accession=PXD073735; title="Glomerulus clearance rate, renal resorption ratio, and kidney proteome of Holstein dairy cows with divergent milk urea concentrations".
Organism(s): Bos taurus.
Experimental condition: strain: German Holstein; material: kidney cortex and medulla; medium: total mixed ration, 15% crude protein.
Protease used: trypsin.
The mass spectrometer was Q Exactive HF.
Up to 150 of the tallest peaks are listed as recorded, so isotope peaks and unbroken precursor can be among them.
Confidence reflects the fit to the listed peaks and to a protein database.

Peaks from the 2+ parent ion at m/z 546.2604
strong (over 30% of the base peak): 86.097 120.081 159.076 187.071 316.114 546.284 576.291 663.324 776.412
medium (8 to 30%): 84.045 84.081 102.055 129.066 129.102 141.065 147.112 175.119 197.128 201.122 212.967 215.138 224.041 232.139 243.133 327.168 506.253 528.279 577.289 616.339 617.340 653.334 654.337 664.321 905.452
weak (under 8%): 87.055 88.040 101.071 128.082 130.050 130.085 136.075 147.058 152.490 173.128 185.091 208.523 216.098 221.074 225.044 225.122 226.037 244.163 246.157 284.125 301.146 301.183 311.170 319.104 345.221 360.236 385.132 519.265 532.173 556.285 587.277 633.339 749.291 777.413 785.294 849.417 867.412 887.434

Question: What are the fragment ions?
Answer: immonium E-H2O 84.045, immonium L/I 86.097, immonium E 102.055, a2 159.076, internal LS-CO 173.128, y1 175.119, b2 187.071, internal LS 201.122, internal EL-CO 215.138, internal EL-H2O 225.122, y2 232.139, internal EL 243.133, b3 316.114, internal SGC(pam) 319.104, y3 345.221, y4 519.265, y5 576.291, y5 13C 577.289, y6 663.324, y6 13C 664.321, y7 776.412, y7 13C 777.413, y8-H2O 887.434, y8 905.452

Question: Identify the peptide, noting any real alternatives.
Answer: {"GEELSGC(pam)LGR": "99%"}

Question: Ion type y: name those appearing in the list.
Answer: y1, y2, y3, y4, y5, y6, y7 and y8.

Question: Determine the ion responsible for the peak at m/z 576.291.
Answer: m/z 576.291 is labelled y5, which refers to the last 5 residues (GCLGR), charge 1+.

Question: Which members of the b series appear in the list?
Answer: b2 and b3.

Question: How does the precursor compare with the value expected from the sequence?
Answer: That is an error of -1.3 ppm, since the calculated m/z is 546.2611.